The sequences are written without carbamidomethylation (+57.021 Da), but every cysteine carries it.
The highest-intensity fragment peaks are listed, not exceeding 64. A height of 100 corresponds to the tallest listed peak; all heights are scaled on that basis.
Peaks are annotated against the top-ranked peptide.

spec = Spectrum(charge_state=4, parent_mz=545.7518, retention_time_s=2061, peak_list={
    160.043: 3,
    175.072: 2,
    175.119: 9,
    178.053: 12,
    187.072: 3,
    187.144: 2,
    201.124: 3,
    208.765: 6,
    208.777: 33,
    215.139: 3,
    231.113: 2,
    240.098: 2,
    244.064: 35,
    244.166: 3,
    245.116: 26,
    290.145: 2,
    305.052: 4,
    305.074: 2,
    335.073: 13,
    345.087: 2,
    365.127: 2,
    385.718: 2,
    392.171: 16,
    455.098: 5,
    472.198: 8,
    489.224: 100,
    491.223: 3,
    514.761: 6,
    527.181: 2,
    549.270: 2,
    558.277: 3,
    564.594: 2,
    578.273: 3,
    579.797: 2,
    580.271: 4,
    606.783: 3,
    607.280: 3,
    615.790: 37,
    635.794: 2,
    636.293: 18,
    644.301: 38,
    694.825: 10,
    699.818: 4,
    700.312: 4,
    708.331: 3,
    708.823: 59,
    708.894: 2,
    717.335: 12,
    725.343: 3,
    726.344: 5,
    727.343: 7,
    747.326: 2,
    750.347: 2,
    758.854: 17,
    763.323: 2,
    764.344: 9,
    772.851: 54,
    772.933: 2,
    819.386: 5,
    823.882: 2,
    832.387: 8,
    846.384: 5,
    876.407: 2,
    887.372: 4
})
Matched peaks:
175.119 → y1
187.072 → internal GE
245.116 → y4^2
385.718 → b6^2
392.171 → y3
472.198 → y4-17
489.224 → y4
514.761 → b8^2
549.270 → b9-18^2
558.277 → b9^2
564.594 → b14^3
606.783 → b10-18^2
607.280 → b10-17^2
615.790 → b10^2
635.794 → b11-17^2
636.293 → y5
644.301 → b11^2
699.818 → b12-18^2
700.312 → b12-17^2
708.823 → b12^2
747.326 → y6-17
772.851 → b13^2
846.384 → b14^2
Candidate: RSEQLREESDGEQFPGCR
Confidence: 99%
Elemental formula: C87H138N30O34S; Monoisotopic mass: 2178.9712 Da; Precursor mass error: +3.1 ppm; Intensity explained: 63%; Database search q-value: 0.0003

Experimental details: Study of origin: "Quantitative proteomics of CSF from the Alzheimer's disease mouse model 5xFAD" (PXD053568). Source organism: Mus musculus. Peptides were produced with trypsin as the protease. Instrument and fragmentation method: Q Exactive HF, HCD.